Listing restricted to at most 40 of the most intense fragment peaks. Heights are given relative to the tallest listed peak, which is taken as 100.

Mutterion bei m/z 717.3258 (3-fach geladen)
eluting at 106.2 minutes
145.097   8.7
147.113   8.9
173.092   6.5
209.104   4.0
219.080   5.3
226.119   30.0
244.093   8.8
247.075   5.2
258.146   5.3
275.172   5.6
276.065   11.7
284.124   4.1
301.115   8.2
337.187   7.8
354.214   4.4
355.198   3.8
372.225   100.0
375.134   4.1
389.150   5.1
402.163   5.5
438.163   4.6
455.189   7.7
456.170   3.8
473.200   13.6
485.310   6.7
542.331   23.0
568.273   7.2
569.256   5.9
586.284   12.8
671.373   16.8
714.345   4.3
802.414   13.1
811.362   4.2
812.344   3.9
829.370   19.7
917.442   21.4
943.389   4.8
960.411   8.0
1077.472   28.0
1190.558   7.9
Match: TANDAIQDMLC(cam)DMEGLPQK
Match confidence: 0.99
Mods: carbamidomethylation on C11 | Mass error: +3.1 ppm | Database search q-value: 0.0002 | Protein: Afamin (Afm, O89020) | Organism: Mus musculus | Neutral mass: 2148.956 Da
Interpreted peaks:
145.097   8.7 <a2>
147.113   8.9 <y1>
173.092   6.5 <b2>
209.104   4.0 <?>
219.080   5.3 <internal DM-CO>
226.119   30.0 <internal PQ>
244.093   8.8 <internal QD>
247.075   5.2 <internal DM>
258.146   5.3 <y2-NH3>
275.172   5.6 <y2>
276.065   11.7 <internal C(cam)D>
284.124   4.1 <?>
301.115   8.2 <internal AND>
337.187   7.8 <?>
354.214   4.4 <y3-H2O>
355.198   3.8 <y3-NH3>
372.225   100.0 <y3>
375.134   4.1 <internal QDM>
389.150   5.1 <internal LC(cam)D>
402.163   5.5 <b4>
438.163   4.6 <?>
455.189   7.7 <b5-H2O>
456.170   3.8 <b5-NH3>
473.200   13.6 <b5>
485.310   6.7 <y4>
542.331   23.0 <y5>
568.273   7.2 <b6-H2O>
569.256   5.9 <b6-NH3>
586.284   12.8 <b6>
671.373   16.8 <y6>
714.345   4.3 <b7>
802.414   13.1 <y7>
811.362   4.2 <b8-H2O>
812.344   3.9 <b8-NH3>
829.370   19.7 <b8>
917.442   21.4 <y8>
943.389   4.8 <b9-NH3>
960.411   8.0 <b9>
1077.472   28.0 <y9>
1190.558   7.9 <y10>

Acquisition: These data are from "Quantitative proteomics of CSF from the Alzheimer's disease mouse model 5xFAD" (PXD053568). Sample origin: Mus musculus. Experimental condition: material: cerebrospinal fluid. Digestion: trypsin. Instrument = Q Exactive HF; fragmentation = HCD.